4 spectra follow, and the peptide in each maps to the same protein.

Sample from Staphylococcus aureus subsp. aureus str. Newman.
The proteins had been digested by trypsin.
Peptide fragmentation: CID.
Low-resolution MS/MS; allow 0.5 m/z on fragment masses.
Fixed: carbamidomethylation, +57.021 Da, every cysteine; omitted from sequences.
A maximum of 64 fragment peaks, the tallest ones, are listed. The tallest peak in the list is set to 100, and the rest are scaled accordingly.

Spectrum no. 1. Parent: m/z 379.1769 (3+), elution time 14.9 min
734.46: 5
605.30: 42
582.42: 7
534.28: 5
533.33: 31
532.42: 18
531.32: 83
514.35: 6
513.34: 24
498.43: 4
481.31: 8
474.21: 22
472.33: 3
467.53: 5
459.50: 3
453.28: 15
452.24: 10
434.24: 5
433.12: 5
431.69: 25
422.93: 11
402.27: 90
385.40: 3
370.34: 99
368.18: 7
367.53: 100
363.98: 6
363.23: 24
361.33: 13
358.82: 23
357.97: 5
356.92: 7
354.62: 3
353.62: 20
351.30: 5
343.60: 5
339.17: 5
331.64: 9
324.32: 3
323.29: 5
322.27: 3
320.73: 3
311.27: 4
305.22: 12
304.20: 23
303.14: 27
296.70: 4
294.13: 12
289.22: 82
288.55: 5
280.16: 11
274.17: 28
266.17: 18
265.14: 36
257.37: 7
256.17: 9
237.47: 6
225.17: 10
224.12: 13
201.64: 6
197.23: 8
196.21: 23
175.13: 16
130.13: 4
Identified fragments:
- y1, 175.13
- y3++, 201.64
- y2-H2O, 256.17
- y2, 274.17
- b5-H2O++, 294.13
- b5++, 303.14
- y5++, 331.64
- b6-H2O++, 358.82
- b6++, 367.53
- y3, 402.27
- b7++, 431.69
- b4, 474.21
- b8++, 481.31
- y4-H2O, 513.34
- y4-H2O isotope, 514.35
- y4, 531.32
- y4 isotope, 532.42
- b5, 605.30
Possible sequences:
  DRDSMEQVR (prob. 99%)

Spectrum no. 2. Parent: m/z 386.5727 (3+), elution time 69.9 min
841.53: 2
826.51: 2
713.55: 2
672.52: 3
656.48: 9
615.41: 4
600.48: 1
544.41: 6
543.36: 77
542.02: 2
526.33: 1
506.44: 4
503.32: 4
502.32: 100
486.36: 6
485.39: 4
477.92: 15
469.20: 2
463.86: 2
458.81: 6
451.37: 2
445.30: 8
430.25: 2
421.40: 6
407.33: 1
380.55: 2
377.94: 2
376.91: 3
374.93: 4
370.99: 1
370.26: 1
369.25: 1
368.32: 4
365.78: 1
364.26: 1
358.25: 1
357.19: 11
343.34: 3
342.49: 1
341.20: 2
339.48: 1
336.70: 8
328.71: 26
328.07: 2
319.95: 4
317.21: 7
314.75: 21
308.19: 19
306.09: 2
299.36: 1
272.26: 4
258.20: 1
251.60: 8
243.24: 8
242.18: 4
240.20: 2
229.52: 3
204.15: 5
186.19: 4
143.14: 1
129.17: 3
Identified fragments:
- y1-H2O, 129.17
- y2-H2O, 186.19
- y2, 204.15
- b2, 242.18
- y5++, 251.60
- b5++, 272.26
- y6++, 308.19
- y3, 317.21
- b6++, 328.71
- y7++, 336.70
- b7++, 357.19
- b8++, 421.40
- y4, 445.30
- y9++, 458.81
- b9++, 477.92
- b4, 486.36
- y5, 502.32
- y5 isotope, 503.32
- b5, 543.36
- b5 isotope, 544.41
- y6, 615.41
- b6, 656.48
- y7, 672.52
- b8, 841.53
Possible sequences:
  KLPFGIGQIGK (prob. 99%)

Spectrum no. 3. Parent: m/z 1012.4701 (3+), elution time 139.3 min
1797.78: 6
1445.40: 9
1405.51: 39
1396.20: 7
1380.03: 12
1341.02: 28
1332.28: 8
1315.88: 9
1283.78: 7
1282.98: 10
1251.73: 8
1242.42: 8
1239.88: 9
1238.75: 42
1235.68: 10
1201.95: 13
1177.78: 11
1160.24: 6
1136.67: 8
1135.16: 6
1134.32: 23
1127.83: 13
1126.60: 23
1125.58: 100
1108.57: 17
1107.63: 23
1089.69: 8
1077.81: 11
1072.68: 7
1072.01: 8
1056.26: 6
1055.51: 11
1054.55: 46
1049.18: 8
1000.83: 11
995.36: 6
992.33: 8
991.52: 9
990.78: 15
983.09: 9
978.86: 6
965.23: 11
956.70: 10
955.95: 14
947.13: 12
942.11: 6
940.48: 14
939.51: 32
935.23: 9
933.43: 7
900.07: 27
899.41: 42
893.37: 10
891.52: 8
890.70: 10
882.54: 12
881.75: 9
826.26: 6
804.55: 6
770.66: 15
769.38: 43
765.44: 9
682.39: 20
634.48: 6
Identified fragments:
- b5, 634.48
- y5, 682.39
- b6, 765.44
- y6, 769.38
- b14++, 826.26
- y7, 882.54
- b15-H2O++, 890.70
- b7, 893.37
- b15++, 899.41
- y8, 939.51
- y8 isotope, 940.48
- b16-H2O++, 947.13
- b16++ or y17-H2O++, 955.95
- y17++, 965.23
- b17++ or b8-NH3, 991.52
- b18++, 1049.18
- y9, 1054.55
- y9 isotope, 1055.51
- y19++, 1072.01
- b19++, 1077.81
- b9-H2O, 1089.69
- b9, 1107.63
- y10, 1125.58
- y10 isotope, 1126.60
- b20++, 1134.32
- b21++, 1177.78
- y21++, 1201.95
- b10, 1235.68
- y11, 1238.75
- y11 isotope, 1239.88
- y22++, 1282.98
- b23++, 1315.88
- y23++, 1341.02
- b24++, 1380.03
- y24-H2O++, 1396.20
- y24++, 1405.51
- b25++, 1445.40
- b15, 1797.78
Possible sequences:
  LIEDYMQDVKGDENFIADGLSFEQMK (prob. 99%)

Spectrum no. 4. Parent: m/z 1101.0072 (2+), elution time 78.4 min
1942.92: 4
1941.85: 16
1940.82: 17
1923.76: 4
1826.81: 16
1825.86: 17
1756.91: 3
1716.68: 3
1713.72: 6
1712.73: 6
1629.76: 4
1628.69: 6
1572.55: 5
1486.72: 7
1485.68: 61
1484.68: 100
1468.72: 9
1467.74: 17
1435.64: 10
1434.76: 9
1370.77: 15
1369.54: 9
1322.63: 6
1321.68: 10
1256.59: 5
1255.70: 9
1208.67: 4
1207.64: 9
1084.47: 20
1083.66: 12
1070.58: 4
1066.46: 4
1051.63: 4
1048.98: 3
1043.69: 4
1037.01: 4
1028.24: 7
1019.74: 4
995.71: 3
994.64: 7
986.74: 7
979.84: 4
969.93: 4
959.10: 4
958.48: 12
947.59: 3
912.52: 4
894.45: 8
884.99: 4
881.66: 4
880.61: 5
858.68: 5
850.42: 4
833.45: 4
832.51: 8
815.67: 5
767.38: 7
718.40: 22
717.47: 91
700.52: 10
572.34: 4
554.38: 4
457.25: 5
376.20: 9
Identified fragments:
- y3, 376.20
- y6, 717.47
- y6 isotope, 718.40
- b7, 767.38
- y7, 832.51
- y7 isotope, 833.45
- y15++, 858.68
- b8, 880.61
- y16-H2O++, 884.99
- y17++, 958.48
- b9, 994.64
- b9 isotope, 995.71
- y18++, 1051.63
- y10, 1207.64
- y10 isotope, 1208.67
- b11, 1255.70
- b11 isotope, 1256.59
- y11, 1321.68
- y11 isotope, 1322.63
- b12, 1369.54
- y12, 1434.76
- y12 isotope, 1435.64
- b13-NH3, 1467.74
- b13-NH3 isotope, 1468.72
- b13, 1484.68
- b13 isotope, 1485.68
- y14, 1628.69
- y14 isotope, 1629.76
- b15, 1712.73
- b15 isotope, 1713.72
- b16, 1825.86
- b16 isotope, 1826.81
- b17, 1940.82
- b17 isotope, 1941.85
Possible sequences:
  VWEASGHLNNFNDPMIDNK (prob. 99%)

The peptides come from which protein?
Glycine--tRNA ligase (glyQS, A6QHA8).

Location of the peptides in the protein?
VWEASGHLNNFNDPMIDNK (73-91), LIEDYMQDVKGDENFIADGLSFEQMK (102-127), KLPFGIGQIGK (193-203), DRDSMEQVR (439-447).

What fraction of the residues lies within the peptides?
65 of the 463 residues, or 14%.